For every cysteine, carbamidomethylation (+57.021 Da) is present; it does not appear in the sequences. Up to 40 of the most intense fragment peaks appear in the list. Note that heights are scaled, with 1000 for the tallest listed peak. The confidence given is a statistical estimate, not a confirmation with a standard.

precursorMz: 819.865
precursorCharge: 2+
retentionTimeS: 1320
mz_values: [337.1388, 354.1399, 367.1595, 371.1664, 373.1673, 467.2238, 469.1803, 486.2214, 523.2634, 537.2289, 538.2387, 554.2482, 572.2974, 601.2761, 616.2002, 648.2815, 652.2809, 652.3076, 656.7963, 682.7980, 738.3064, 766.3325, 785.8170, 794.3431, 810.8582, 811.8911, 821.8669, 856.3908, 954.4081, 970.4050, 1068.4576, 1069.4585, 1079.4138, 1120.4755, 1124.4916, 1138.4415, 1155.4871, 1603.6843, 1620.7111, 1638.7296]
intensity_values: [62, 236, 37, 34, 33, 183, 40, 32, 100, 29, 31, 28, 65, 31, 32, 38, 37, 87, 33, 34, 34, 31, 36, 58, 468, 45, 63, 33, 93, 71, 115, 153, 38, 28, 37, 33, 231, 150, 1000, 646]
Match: QQNLSNGNMEANYR (very high)
Formula: C65H103N23O25S | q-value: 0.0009 | From protein: Transporter (SAMN05444388_102590, A0A1M5JLB0) | Termini: one end was not made by the enzyme | Stretches of unproven order: Q1-N3, G7-N8, A11-R14
Peak identities:
b3-NH3	354.1399
b3	371.1664
b4-NH3	467.2238
y4	523.2634
y5	652.3076
y12-H2O++	682.7980
precursor-H2O++	810.8582
b8	856.3908
y8	954.4081
b9-NH3	970.4050
y9	1068.4576
y9 M+1	1069.4585
y10	1155.4871
precursor	1638.7296

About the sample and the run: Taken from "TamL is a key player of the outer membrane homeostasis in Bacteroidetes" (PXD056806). This sample is of Flavobacterium johnsoniae origin. Experimental condition: medium: CYE medium. The protease used was trypsin. Mass spectrometer used: timsTOF Pro.